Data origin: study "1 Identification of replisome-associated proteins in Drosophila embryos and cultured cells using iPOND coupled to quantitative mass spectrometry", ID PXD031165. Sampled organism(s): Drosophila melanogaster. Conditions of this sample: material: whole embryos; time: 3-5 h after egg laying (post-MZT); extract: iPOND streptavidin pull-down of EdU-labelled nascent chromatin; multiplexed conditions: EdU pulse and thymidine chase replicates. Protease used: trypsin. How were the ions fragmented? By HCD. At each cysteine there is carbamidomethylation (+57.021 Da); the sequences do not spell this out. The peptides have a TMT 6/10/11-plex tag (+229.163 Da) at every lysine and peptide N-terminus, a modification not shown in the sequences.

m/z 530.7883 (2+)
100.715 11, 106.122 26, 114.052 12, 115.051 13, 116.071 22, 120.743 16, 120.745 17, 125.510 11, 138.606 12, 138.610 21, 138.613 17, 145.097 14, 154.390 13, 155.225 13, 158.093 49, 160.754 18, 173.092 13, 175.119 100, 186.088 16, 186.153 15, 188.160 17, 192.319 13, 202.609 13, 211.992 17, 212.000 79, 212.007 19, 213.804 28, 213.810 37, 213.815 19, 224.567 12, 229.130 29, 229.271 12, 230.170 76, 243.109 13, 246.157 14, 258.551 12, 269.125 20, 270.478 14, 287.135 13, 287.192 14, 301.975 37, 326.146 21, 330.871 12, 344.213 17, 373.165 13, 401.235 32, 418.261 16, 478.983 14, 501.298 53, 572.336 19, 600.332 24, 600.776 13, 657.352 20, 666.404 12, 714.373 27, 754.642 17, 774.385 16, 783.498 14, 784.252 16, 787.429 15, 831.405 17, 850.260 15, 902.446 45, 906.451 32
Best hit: GGGQAGGTAR (confidence 99%)
Modified residues: only the fixed ones; Mass error: -0.3 ppm; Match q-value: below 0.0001; Protein: LD24793p (Ref1, Q9V3E7); Protein positions: 215-224; Neutral mass: 1059.562 Da; Residues the ladder does not order: Q4-A5
Annotated peaks: y1 = 175.119, y2 = 246.157, y9 = 774.385, b1 = 287.192, b2 = 344.213, b3 = 401.235, b5 = 600.332, b6 = 657.352, b7 = 714.373, y1-NH3 = 158.093, y2-NH3 = 229.130, a5 = 572.336, internal AGG = 186.088, internal GGQ = 243.109, internal AGGT = 287.135, intact tag = 230.170